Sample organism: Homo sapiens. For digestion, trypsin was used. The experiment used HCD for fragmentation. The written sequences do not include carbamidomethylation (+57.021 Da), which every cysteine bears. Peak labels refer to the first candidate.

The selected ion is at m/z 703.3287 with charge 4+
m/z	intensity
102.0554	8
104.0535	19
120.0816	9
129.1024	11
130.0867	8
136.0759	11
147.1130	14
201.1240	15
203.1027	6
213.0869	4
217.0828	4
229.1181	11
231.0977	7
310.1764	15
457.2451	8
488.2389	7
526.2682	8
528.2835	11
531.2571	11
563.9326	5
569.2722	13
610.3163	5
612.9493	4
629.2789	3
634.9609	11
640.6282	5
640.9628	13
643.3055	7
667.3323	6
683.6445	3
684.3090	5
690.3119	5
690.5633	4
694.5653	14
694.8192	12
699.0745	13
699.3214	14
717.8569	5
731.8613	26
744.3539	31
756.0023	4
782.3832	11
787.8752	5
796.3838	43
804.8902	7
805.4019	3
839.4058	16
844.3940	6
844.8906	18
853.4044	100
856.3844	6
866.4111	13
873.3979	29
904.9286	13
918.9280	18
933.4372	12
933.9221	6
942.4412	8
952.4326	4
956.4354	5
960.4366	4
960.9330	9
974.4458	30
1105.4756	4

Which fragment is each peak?
y1 +K = 147.11, y2 +Y = 310.18, y3 +F = 457.25, y4 +A = 528.28, y5 +D = 643.31, y6 +T = 744.35, y7 +E = 873.40, y8 +T = 974.45, y9 +M = 1105.48, y20^3 = 756.00, b2 +[Acetyl]-SS = 217.08, b10^2 = 526.27, b12^2 +PA = 610.32, b14^2 +GG = 667.33, b15^2 +E = 731.86, b15^3 = 488.24, b16^2 +E = 796.38, b16^3 = 531.26, b17^2 +N = 853.40, b17^3 = 569.27, b18^2 +M = 918.93, b18^3 = 612.95, y1-H2O = 129.10, y1-NH3 = 130.09, y7-NH3 = 856.38, y8-H2O = 956.44, b16-NH3^2 = 787.88, b17-H2O^2 = 844.39, b17-NH3^2 = 844.89, b19-H2O^2 = 960.44, b19-NH3^2 = 960.93, a1 = 102.06, precursor-NH3^4 = 699.07, TE-CO internal = 203.10, TE-H2O internal = 213.09, TE internal = 231.10, immonium M = 104.05, immonium F = 120.08, immonium Y = 136.08, precursor-NH3^4 13C = 699.32

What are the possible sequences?
[Acetyl]-SSASGLRRGHPAGGEENMTETDAFYK
Estimated probability: 99%
Other possibilities: none close

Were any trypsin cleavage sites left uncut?
The sequence shows 2: after R7 and R8.

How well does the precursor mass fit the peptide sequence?
Calculated m/z 703.3254 implies an error of +4.7 ppm.

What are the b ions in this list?
b2, b10, b12, b14, b15, b16, b17 and b18.

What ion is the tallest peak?
At m/z 853.4044: b17^2, corresponding to the first 17 residues (SSASGLRRGHPAGGEEN), charge 2+.